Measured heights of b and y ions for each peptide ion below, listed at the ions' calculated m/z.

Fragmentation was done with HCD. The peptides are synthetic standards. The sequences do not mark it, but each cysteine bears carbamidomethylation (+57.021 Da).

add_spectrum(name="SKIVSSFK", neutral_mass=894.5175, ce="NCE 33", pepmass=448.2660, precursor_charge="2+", ions=[(147.113,39,"y1"),(216.134,49,"b2"),(294.181,30,"y2"),(329.218,19,"b3"),(381.213,23,"y3"),(404.750,8,"y7++"),(428.287,4,"b4"),(468.245,54,"y4"),(567.314,72,"y5"),(680.398,100,"y6")])

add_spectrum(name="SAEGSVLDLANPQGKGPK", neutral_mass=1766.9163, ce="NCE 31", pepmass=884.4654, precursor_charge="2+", ions=[(147.113,12,"y1"),(159.076,24,"b2"),(244.166,15,"y2"),(288.119,14,"b3"),(301.187,28,"y3"),(345.140,12,"b4"),(429.282,11,"y4"),(432.173,13,"b5"),(486.303,30,"y5"),(531.241,15,"b6"),(614.362,4,"y6"),(619.349,7,"y12++"),(644.325,7,"b7"),(668.883,6,"y13++"),(711.415,100,"y7"),(712.399,35,"y14++"),(740.910,10,"y15++"),(759.352,12,"b8"),(805.431,14,"y16++"),(825.458,49,"y8"),(872.436,5,"b9"),(896.495,61,"y9"),(1009.579,48,"y10"),(1124.606,73,"y11"),(1237.690,80,"y12"),(1336.758,19,"y13"),(1423.790,7,"y14"),(1480.812,8,"y15")])

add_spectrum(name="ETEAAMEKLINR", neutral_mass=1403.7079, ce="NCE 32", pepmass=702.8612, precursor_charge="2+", ions=[(175.119,16,"y1"),(231.098,22,"b2"),(289.162,17,"y2"),(360.140,21,"b3"),(402.246,27,"y3"),(431.177,15,"b4"),(452.258,10,"y7++"),(487.776,21,"y8++"),(502.214,12,"b5"),(515.330,40,"y4"),(523.295,34,"y9++"),(587.816,25,"y10++"),(633.255,5,"b6"),(638.340,25,"y11++"),(643.425,53,"y5"),(762.297,2,"b7"),(772.468,70,"y6"),(903.508,100,"y7"),(974.545,85,"y8"),(1003.477,5,"b9"),(1045.582,53,"y9"),(1116.561,3,"b10"),(1174.625,30,"y10"),(1230.604,2,"b11")])

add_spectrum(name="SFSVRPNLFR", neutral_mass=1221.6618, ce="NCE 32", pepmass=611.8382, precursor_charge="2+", ions=[(175.119,100,"y1"),(235.108,33,"b2"),(322.140,16,"b3"),(322.187,6,"y2"),(401.738,4,"y6++"),(435.271,5,"y3"),(451.272,8,"y7++"),(494.788,9,"y8++"),(549.314,4,"y4"),(568.322,4,"y9++"),(577.309,24,"b5"),(646.367,81,"y5"),(674.362,2,"b6"),(788.405,9,"b7"),(901.489,24,"b8"),(1048.557,35,"b9")])

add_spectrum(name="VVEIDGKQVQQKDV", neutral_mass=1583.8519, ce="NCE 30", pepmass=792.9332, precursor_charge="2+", ions=[(199.144,96,"b2"),(328.187,100,"b3"),(361.208,46,"y3"),(441.271,11,"b4"),(489.267,20,"y4"),(515.288,11,"y9++"),(556.298,13,"b5"),(572.801,13,"y10++"),(617.325,23,"y5"),(629.344,25,"y11++"),(693.865,57,"y12++"),(716.394,12,"y6"),(734.394,74,"b13++"),(743.399,53,"y13++"),(844.452,18,"y7"),(869.473,17,"b8"),(968.541,23,"b9"),(972.547,10,"y8"),(1029.569,37,"y9"),(1096.600,23,"b10"),(1144.596,58,"y10"),(1224.658,20,"b11"),(1257.680,25,"y11"),(1386.722,34,"y12")])

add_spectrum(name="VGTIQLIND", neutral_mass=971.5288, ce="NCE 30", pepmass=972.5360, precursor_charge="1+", ions=[(248.088,39,"y2"),(258.145,54,"b3"),(361.172,16,"y3"),(371.229,47,"b4"),(499.287,63,"b5"),(602.314,17,"y5"),(612.372,100,"b6"),(725.456,23,"b7")])

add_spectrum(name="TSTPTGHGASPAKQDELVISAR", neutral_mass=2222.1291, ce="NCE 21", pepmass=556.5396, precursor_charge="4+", ions=[(189.087,23,"b2"),(223.640,3,"y4++"),(290.135,3,"b3"),(333.188,7,"y3"),(446.272,17,"y4"),(545.341,7,"y5"),(560.273,3,"b17+++"),(645.341,100,"y19+++"),(663.872,3,"y12++"),(679.024,90,"y20+++"),(708.034,13,"y21+++"),(839.905,7,"b17++")])

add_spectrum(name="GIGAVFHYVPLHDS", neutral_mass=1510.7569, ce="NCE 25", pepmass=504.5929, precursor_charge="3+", ions=[(171.113,13,"b2"),(228.134,5,"b3"),(358.136,6,"y3"),(484.235,5,"y8++"),(557.769,7,"y9++"),(568.273,14,"y5"),(607.304,6,"y10++"),(642.822,4,"y11++"),(667.341,3,"y6"),(671.333,100,"y12++"),(830.404,3,"y7"),(967.463,2,"y8")])

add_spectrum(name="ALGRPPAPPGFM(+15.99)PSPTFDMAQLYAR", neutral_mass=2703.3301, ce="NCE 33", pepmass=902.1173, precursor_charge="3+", ions=[(175.119,12,"y1"),(185.128,6,"b2"),(242.150,3,"b3"),(246.156,7,"y2"),(332.200,2,"b7++"),(380.727,12,"b8++"),(398.251,35,"b4"),(409.219,14,"y3"),(429.253,3,"b9++"),(457.764,7,"b10++"),(522.303,13,"y4"),(531.298,29,"b11++"),(592.357,4,"b6"),(604.816,14,"b12++"),(650.362,13,"y5"),(656.821,19,"y11++"),(663.394,86,"b7"),(696.858,3,"b14++"),(700.337,2,"y12++"),(721.399,20,"y6"),(760.446,8,"b8"),(852.440,48,"y7"),(857.499,2,"b9"),(914.521,32,"b10"),(967.467,30,"y8"),(1021.479,6,"y18++"),(1061.589,33,"b11"),(1114.535,30,"y9"),(1208.625,23,"b12"),(1215.583,20,"y10"),(1312.635,100,"y11"),(1392.709,4,"b14"),(1399.667,13,"y12"),(1496.720,65,"y13")])